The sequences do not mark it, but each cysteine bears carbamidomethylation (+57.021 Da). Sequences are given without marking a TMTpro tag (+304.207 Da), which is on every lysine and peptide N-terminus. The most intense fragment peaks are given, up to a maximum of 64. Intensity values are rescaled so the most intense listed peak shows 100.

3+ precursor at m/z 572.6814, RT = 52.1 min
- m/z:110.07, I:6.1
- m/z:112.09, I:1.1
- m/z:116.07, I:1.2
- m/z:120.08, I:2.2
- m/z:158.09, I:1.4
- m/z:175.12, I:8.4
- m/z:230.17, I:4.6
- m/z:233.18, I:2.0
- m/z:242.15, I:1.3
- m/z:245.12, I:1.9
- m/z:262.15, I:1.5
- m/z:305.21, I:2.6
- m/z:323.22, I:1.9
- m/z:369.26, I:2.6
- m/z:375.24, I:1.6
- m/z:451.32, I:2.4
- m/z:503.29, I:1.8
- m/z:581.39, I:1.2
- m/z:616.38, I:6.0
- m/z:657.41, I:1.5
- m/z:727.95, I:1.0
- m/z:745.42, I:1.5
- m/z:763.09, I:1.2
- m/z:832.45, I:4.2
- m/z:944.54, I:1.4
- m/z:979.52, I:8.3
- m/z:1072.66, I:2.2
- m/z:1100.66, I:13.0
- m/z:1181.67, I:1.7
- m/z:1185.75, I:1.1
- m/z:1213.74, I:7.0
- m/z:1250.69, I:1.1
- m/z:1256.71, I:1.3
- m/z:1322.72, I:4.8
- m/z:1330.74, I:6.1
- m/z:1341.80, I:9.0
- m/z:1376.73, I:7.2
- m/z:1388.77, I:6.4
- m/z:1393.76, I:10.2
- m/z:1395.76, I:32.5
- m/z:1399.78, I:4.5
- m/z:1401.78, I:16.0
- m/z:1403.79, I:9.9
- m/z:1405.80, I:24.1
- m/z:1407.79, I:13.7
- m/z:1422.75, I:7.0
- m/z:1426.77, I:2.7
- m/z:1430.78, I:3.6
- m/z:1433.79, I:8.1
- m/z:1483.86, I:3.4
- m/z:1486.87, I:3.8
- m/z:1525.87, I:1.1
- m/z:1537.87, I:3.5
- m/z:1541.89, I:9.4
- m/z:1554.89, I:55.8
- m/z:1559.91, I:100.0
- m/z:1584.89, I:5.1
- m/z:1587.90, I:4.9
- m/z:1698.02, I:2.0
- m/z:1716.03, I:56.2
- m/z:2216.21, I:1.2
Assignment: KFSEIQLSR, very strong, 99%
Chemical formula: C65[13C]14H132N16[15N]4O21
Monoisotopic mass: 1715.0227 Da
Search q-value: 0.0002
Protein match: Monofunctional C1-tetrahydrofolate synthase, mitochondrial (Mthfd1l, B2GUZ3)
Location: 530-538
Organism: Rattus norvegicus
Observed mass: 1715.022 Da
Marked peaks:
ion	m/z
imm. R-NH3	112.09
imm. F	120.08
y1-NH3	158.09
y1	175.12
y2-NH3	245.12
y2	262.15
intact tag	305.21
b1^2	369.26
y3	375.24
y4	503.29
y5	616.38
b7^2	727.95
y6	745.42
y7	832.45
y8	979.52
a4	1072.66
b4	1100.66
a5	1185.75
b5	1213.74
b6	1341.80
prec	1716.03

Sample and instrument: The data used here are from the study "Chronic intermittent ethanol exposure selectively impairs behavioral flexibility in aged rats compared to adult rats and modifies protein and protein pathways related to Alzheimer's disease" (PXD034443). The sample was sourced from Rattus norvegicus. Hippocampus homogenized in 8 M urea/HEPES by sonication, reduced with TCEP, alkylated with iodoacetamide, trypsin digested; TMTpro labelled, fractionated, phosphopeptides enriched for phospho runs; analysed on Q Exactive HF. For digestion, trypsin was used. Measured on Q Exactive HF.